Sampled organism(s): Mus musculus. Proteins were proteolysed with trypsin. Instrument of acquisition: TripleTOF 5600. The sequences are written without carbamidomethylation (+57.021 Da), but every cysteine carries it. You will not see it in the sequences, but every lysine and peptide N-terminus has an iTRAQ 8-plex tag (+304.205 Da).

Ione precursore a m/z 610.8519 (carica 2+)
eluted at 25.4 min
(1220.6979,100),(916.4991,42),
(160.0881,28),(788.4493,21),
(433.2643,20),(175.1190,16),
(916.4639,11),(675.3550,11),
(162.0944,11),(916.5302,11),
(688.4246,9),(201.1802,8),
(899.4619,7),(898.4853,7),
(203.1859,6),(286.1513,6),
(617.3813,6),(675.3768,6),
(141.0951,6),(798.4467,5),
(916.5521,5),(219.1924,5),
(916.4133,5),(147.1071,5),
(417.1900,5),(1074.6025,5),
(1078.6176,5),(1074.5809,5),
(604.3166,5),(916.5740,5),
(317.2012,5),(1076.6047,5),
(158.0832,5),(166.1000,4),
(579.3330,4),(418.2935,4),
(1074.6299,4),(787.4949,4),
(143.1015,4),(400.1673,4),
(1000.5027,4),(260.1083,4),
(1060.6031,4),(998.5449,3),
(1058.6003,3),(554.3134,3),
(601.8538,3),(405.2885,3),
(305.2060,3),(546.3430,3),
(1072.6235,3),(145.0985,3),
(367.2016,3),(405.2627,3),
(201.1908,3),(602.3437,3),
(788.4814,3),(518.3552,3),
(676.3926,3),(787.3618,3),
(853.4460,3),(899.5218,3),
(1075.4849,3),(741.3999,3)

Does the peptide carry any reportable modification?
None.

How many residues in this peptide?
Peptide length = 8 residues.

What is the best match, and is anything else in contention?
QIAAVMQR [high, 99%]

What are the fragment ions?
175.12,y1
286.15,y2-NH3
417.19,y3-NH3
433.26,b1
518.36,a2
546.34,b2
601.85,precursor-H2O++
602.34,precursor-NH3++
604.32,y5
617.38,b3
675.36,y6
688.42,b4
787.49,b5
788.45,y7
1220.70,precursor

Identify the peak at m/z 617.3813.
Peak m/z 617.3813 -> b3: the first 3 residues (QIA), charge 1+.

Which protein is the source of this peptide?
Aspartate aminotransferase, cytoplasmic (Got1, P05201), residues 208 to 215.